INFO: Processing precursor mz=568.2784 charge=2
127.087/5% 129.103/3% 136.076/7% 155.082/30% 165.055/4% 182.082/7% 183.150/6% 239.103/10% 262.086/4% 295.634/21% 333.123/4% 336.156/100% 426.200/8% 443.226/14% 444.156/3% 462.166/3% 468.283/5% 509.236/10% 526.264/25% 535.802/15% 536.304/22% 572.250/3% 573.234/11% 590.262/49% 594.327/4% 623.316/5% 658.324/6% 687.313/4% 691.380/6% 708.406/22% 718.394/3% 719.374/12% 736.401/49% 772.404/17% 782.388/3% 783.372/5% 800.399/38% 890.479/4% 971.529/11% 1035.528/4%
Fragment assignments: 182.082 is y1 | 239.103 is y2 | 336.156 is y3 | 443.226 is b4 | 590.262 is b5 | 295.634 is b5++ | 687.313 is b6 | 800.399 is b7 | 426.200 is b4-NH3 | 526.264 is b5-CH4SO | 572.250 is b5-H2O | 573.234 is b5-NH3 | 623.316 is b6-CH4SO | 736.401 is b7-CH4SO | 782.388 is b7-H2O | 783.372 is b7-NH3 | 890.479 is b9-CH4SO | 772.404 is a7 | 127.087 is internal-PG-CO | 155.082 is internal-PG | 262.086 is internal-NM(+15.99) | 333.123 is internal-ANM(+15.99) | 462.166 is internal-EANM(+15.99) | 136.076 is immonium Y
Ranking:
* KEANM(+15.99)PLPGY, 0.99
Matched intensity: 76%; Bond coverage: 6 of 9; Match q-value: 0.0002; Taxon: Homo sapiens; Neutral mass: 1134.542 Da; Stretches of unproven order: K1-N4

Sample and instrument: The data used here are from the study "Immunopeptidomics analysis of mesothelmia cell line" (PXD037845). Sampled organism(s): Homo sapiens. HLA class I immunopeptidome of a patient-derived epithelioid mesothelioma cell line, explored to find candidate tumor antigens (cancer testis antigens, endogenous retrovirus-derived and modified peptides) for vaccines. HLA-I peptides were immunoprecipitated from one cell line and fractionated into 10 pooled RP-HPLC fractions, each analysed by LC-MS/MS. Digestion: none; peptides measured without protease treatment. Mass spectrometer: Orbitrap Fusion.